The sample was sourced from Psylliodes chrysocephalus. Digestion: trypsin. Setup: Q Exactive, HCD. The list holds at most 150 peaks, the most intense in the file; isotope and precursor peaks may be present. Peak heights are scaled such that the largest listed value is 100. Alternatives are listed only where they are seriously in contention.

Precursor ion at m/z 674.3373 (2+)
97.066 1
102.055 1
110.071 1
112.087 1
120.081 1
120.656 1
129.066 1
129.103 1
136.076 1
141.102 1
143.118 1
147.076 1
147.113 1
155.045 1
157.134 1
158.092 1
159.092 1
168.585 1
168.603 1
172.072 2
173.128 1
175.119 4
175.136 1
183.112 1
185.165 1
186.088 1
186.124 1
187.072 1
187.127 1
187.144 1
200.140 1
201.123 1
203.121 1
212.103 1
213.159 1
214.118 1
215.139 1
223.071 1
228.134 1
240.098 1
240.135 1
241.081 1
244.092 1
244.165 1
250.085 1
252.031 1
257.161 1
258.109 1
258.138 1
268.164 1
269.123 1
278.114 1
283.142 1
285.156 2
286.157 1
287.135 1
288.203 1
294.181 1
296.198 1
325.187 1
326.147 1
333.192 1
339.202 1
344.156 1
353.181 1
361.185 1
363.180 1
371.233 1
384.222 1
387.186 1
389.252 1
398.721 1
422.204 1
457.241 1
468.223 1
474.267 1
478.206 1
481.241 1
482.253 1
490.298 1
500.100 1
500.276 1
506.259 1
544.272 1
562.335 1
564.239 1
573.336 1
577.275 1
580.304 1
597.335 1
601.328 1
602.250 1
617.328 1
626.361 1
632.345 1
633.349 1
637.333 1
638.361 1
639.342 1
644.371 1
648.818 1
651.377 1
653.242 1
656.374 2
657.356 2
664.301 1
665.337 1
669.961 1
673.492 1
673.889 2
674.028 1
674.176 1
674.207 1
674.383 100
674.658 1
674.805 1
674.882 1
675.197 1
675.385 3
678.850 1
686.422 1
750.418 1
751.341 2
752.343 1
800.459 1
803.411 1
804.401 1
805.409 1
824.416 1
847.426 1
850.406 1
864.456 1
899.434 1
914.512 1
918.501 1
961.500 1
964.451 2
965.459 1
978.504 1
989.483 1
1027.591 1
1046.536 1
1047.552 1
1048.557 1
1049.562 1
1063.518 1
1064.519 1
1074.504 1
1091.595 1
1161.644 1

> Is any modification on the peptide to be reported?
Yes, deamidation on N10.

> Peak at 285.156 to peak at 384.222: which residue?
Gap: 99.066 | Match: valine (V) | Residue mass: 99.068

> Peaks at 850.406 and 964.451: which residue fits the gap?
Observed 114.045, residue mass 114.043, matched to asparagine (N).

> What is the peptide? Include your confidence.
GNIVNVSSVN[Deamidated]GMR (99%)

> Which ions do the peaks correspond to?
[(175.119, "y1"), (363.180, "y3"), (478.206, "y4"), (577.275, "y5"), (751.341, "y7"), (850.406, "y8"), (964.451, "y9"), (1063.518, "y10"), (172.072, "b2"), (285.156, "b3"), (384.222, "b4"), (597.335, "b6"), (158.092, "y1-NH3"), (155.045, "b2-NH3"), (481.241, "b5-NH3"), (580.304, "b6-NH3"), (257.161, "a3"), (665.337, "precursor-H2O^2"), (112.087, "Imm-R-NH3"), (286.157, "b3 isotope"), (752.343, "y7 isotope"), (965.459, "y9 isotope"), (1064.519, "y10 isotope")]

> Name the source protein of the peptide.
Ketoreductase domain-containing protein (PSYICH_LOCUS14871, A0A9P0GHW1), residues 132 to 144.

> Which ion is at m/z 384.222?
Identity of m/z 384.222: b4 - the first 4 residues (GNIV), charge 1+.